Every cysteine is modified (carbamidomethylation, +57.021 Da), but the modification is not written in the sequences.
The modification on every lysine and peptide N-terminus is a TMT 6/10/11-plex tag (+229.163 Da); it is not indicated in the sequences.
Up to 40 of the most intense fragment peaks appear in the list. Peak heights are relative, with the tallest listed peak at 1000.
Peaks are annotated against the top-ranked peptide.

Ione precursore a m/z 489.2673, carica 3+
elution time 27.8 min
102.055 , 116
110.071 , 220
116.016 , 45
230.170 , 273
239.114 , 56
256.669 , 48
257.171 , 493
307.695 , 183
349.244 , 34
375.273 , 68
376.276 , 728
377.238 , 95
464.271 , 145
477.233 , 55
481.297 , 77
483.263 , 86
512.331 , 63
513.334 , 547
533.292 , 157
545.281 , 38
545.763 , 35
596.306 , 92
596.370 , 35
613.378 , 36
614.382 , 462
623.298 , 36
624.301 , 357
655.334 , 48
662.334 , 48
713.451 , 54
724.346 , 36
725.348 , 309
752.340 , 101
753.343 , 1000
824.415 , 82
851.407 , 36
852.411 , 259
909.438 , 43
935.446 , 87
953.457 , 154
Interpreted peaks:
| m/z | ion |
|---|---|
| 376.276 | y1 +K |
| 513.334 | y2 +H |
| 257.171 | y2++ |
| 614.382 | y3 +T |
| 307.695 | y3++ |
| 713.451 | y4 +V |
| 545.281 | y7++ +SCE |
| 377.238 | b1 +F |
| 464.271 | b2 +S |
| 624.301 | b3 +C |
| 753.343 | b4 +E |
| 852.411 | b5 +V |
| 953.457 | b6 +T |
| 545.763 | b7++ +H |
| 596.370 | y3-H2O |
| 935.446 | b6-H2O |
| 349.244 | a1 |
| 596.306 | a3 |
| 725.348 | a4 |
| 824.415 | a5 |
| 483.263 | p-H2O+++ |
| 239.114 | int. TH |
| 102.055 | immonium E |
| 110.071 | immonium H |
| 230.170 | whole tag |
Candidate sequences:
* FSCEVTHK (confident)
Elemental formula: C59[13C]8H106N14[15N]2O18S
Precursor mass error: -0.0 ppm
Bonds covered: 7 of 7
Observed mass: 1464.780 Da
Order not shown by the fragments: none

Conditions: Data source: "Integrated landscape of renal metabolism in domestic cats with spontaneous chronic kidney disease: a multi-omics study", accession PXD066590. The analysed material came from Felis catus. Sample conditions: material: kidney medulla. Peptides were generated by digestion with trypsin. Measurements were performed with Orbitrap Fusion Lumos as the instrument.